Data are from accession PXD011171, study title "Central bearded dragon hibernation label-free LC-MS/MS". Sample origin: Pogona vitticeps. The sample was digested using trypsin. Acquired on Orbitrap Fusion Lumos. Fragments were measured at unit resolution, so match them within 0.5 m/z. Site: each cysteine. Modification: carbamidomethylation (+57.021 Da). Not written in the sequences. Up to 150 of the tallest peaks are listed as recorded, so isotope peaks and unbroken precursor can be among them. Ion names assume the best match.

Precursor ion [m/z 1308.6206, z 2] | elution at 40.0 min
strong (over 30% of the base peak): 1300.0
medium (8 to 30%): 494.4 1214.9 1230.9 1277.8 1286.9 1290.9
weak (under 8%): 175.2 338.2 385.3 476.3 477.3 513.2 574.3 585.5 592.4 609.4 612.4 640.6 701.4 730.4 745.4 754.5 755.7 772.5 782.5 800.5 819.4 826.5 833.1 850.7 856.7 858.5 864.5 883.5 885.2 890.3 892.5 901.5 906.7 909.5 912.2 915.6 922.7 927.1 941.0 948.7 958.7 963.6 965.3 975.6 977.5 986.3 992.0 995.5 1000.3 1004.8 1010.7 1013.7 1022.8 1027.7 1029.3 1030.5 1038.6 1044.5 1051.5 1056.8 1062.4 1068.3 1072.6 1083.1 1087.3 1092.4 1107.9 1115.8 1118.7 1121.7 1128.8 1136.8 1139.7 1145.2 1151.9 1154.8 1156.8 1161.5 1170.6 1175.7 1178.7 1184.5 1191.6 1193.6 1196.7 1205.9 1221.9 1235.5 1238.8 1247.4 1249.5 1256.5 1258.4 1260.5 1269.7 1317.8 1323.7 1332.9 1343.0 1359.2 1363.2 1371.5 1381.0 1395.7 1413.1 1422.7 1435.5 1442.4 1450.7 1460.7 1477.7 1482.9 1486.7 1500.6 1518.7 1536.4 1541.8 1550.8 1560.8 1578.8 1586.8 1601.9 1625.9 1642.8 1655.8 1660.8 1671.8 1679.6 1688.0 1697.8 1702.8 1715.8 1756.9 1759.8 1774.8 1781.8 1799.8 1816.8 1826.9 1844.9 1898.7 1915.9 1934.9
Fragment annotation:
175.2: y1
494.4: y3
800.5: b8
1022.8: y16++
1038.6: b10
1115.8: y18++
1139.7: b11
1193.6: y8
1196.7: b12
1205.9: y20-H2O++
1214.9: y20++
1221.9: b21++
1258.4: y21++
1300.0: parent-H2O++
1477.7: y11
1560.8: y12-H2O
1578.8: y12
1799.8: y14-NH3
1816.8: y14
1844.9: b17
Plausible peptides:
  TSPTGEKVTHTGQVYEEYDYRR (very high)
Elemental formula: C113H170N32O40; Calculated mass: 2615.2252 Da; Error: +0.5 ppm; Matched intensity: 47%; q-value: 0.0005; Organism: Pogona vitticeps; Observed mass: 2615.227 Da